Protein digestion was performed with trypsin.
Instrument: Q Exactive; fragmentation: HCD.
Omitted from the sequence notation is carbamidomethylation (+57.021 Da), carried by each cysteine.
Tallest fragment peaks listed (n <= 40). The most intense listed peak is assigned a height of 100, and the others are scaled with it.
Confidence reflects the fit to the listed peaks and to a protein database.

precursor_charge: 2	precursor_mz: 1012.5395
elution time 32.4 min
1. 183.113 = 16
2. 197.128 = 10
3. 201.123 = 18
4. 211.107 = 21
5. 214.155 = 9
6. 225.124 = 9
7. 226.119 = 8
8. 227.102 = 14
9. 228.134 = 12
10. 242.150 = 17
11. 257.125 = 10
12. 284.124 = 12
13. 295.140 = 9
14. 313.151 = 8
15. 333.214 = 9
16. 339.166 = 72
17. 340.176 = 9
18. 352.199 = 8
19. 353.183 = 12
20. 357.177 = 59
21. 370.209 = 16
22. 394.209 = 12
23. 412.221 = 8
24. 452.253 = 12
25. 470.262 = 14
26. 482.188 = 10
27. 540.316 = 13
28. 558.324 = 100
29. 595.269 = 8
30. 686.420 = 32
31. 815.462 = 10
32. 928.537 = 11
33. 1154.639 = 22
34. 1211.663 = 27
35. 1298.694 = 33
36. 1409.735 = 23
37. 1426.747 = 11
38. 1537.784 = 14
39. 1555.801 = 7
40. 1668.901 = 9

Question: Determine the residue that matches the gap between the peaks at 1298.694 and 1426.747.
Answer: The two peaks differ by 128.053; this matches glutamine (Q), residue mass 128.059.

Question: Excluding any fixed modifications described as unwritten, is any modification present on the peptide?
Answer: Nope.

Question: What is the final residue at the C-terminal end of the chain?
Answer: Lysine, K.

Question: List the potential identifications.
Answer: EVQLQQSGPELEKPGASVK 99%

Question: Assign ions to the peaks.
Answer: {"y3": 333.214, "y6": 558.324, "y7": 686.420, "y8": 815.462, "y9": 928.537, "y11": 1154.639, "y12": 1211.663, "y13": 1298.694, "y14": 1426.747, "b3": 357.177, "b4": 470.262, "y6-H2O": 540.316, "y14-NH3": 1409.735, "y15-NH3": 1537.784, "b2-H2O": 211.107, "b3-H2O": 339.166, "b4-H2O": 452.253, "a2": 201.123, "internal QL-CO": 214.155, "internal PGA": 226.119, "internal PE": 227.102, "internal VQ": 228.134, "internal QL": 242.150, "internal QQ": 257.125, "internal GPE": 284.124, "internal PGAS": 313.151, "internal QLQ": 370.209, "internal EKPG": 412.221}

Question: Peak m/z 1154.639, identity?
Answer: At m/z 1154.639: y11, corresponding to the last 11 residues (PELEKPGASVK), charge 1+.

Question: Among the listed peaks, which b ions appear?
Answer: b3 and b4.

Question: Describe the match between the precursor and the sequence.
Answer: The deviation from the calculated m/z of 1012.5366 is +2.9 ppm.

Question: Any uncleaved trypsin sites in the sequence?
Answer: It has none.